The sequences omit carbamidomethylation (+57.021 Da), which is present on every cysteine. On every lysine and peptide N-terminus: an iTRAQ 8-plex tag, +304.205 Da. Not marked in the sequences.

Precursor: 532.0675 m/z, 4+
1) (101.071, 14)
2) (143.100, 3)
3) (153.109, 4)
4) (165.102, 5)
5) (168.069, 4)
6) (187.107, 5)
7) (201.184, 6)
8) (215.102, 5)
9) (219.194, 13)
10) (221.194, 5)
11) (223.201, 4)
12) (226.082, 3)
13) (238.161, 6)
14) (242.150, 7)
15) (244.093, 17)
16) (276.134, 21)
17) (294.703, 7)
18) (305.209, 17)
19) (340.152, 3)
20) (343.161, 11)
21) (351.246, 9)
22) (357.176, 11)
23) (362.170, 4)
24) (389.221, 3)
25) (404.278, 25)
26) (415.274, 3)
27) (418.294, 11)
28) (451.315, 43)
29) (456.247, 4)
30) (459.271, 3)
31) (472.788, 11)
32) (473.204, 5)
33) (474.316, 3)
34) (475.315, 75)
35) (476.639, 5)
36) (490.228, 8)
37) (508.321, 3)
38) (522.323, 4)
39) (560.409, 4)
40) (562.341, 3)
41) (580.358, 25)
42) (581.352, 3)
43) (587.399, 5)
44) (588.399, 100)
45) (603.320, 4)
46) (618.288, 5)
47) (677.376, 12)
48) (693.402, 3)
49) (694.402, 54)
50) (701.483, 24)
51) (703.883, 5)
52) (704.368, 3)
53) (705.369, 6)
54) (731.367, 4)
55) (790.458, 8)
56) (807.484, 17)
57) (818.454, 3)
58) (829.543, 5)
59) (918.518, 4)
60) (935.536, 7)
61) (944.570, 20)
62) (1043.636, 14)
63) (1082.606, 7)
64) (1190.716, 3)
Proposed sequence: VALLQDVFQINEK, 99%
Modified residues: only the fixed ones | Theoretical neutral mass: 2124.2404 Da | Error: +0.2 ppm | Intensity explained: 79% | Backbone bonds with an ion: 12 of 12 | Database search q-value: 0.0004 | Source protein: Uncharacterized protein (PHATRDRAFT_46281, B7G0P6) | Position in protein: 804-816 | Taxon: Phaeodactylum tricornutum | Measured neutral mass: 2124.241 Da | Order not fixed by the main ion series: none
Fragment assignments:
- b3, 588.399
- b2, 475.315
- y3, 694.402
- y1, 451.315
- y2, 580.358
- b1, 404.278
- b4, 701.483
- int(FQ), 276.134
- b6, 944.570
- y4, 807.484
- int(QD), 244.093
- intact tag, 305.209
- b7, 1043.636
- imm(Q), 101.071
- y3-NH3, 677.376
- int(LQD), 357.176
- int(QDV), 343.161
- y4-NH3, 790.458
- int(QDVF), 490.228
- y6, 1082.606
- y5, 935.536
- int(LQ), 242.150
- y9-H2O++, 703.883
- b5, 829.543
- int(DV), 215.102
- int(DV-CO), 187.107
- y5-NH3, 918.518
- int(DVF), 362.170
- a3, 560.409
- b8, 1190.716
- y5-H2O++, 459.271
- y9-NH3++, 704.368
- y2-H2O, 562.341

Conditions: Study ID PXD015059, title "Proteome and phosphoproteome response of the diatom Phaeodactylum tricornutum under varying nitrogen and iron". Species sampled: Phaeodactylum tricornutum. Experimental condition: material: cells. enzyme=trypsin. Spectra from LTQ Orbitrap Velos.